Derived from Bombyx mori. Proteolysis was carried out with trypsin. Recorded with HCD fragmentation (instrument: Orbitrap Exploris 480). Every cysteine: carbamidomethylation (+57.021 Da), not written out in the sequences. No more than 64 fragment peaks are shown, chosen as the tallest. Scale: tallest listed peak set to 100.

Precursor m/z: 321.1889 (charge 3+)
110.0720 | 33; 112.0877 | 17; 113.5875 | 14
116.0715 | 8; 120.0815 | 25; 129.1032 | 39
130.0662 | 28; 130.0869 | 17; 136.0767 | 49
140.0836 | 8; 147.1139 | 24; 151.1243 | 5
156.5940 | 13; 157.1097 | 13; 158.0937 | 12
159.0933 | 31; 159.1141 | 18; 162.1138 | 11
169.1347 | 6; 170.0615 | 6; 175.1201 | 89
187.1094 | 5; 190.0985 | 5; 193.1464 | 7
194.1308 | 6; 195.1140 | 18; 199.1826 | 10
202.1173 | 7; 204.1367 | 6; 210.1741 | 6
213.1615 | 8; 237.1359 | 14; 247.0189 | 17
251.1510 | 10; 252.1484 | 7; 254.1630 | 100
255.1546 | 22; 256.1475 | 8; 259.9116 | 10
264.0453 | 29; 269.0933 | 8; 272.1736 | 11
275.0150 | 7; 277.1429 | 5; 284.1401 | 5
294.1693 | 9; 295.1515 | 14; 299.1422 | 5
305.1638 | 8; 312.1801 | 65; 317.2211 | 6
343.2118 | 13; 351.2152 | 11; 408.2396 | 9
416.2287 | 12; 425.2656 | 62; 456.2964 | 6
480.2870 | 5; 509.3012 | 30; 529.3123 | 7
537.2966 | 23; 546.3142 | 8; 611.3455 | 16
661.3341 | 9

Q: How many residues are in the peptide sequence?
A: It contains 7 residues.

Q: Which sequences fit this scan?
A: RPPWLHR
Reliability: 99%

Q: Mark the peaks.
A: 110.0720 immonium H; 112.0877 immonium R-17; 156.5940 y2^2+; 157.1097 y1-18; 158.0937 y1-17; 159.0933 immonium W; 175.1201 y1; 195.1140 internal-PP; 237.1359 b2-17; 251.1510 internal-LH; 254.1630 b2; 256.1475 internal-PW-28; 284.1401 internal-PW; 294.1693 y2-18; 295.1515 y2-17; 312.1801 y2; 351.2152 b3; 408.2396 y3-17; 425.2656 y3; 509.3012 a4; 537.2966 b4; 611.3455 y4